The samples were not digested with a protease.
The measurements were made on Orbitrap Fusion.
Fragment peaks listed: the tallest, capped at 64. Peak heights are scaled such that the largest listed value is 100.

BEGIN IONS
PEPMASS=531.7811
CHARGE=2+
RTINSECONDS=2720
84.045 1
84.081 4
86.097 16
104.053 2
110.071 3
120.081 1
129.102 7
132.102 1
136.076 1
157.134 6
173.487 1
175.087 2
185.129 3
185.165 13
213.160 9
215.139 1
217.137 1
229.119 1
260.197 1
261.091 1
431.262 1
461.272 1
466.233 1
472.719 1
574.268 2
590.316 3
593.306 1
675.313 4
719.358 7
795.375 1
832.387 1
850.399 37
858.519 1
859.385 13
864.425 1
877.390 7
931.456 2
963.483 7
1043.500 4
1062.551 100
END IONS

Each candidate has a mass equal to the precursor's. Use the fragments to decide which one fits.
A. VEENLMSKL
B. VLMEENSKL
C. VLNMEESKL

Choice B (VLMEENSKL). Matched b and y fragment ions: 6 for A, 10 for B and 7 for C.

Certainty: 0.99
Peak labels: immonium E-H2O (84.045), immonium K-NH3 (84.081), immonium L/I (86.097), immonium M (104.053), y1 (132.102), a2 (185.165), b2 (213.160), y2 (260.197), y4 (461.272), b8²⁺ (466.233), y5 (590.316), y6 (719.358), y7-H2O (832.387), y7 (850.399), b8 (931.456), y8 (963.483), precursor (1062.551)